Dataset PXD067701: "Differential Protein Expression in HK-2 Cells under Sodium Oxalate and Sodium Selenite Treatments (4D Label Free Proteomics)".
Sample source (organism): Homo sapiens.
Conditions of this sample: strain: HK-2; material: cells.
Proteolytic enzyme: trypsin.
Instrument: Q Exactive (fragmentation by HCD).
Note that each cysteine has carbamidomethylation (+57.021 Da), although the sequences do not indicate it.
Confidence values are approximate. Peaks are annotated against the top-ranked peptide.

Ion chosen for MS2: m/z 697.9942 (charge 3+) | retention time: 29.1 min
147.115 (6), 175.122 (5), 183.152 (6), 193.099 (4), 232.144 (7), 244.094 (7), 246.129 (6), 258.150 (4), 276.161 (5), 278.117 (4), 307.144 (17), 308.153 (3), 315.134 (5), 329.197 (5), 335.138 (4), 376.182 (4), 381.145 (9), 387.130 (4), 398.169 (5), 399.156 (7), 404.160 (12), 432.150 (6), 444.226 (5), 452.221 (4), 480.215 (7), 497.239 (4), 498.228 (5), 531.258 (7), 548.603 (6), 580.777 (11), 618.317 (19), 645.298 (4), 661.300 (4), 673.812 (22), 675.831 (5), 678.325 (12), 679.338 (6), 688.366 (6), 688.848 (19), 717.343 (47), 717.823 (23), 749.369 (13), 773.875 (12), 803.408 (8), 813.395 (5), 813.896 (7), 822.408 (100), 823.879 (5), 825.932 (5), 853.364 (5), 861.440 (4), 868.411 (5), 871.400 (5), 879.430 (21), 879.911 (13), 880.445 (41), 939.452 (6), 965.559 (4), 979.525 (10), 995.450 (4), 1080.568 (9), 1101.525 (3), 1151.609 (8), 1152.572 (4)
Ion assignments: 175.12 is y1+, 232.14 is y2+, 307.14 is a4+, 329.20 is y3+, 335.14 is b4+, 432.15 is b5-NH3+, 580.78 is y11++, 645.30 is y12++, 673.81 is y13++, 773.88 is y15++, 813.40 is y16-H2O++, 813.90 is y16-NH3++, 822.41 is y16++, 879.43 is y17++
Best candidate: GGGYNPLSGEGGGACSWRPGR
Probability correct: 90%
Calculated monoisotopic mass: 2090.9341 Da
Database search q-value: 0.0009
Observed mass: 2090.961 Da
Residues whose order the peaks leave open: G1-Y4, L7-S8, G11-R18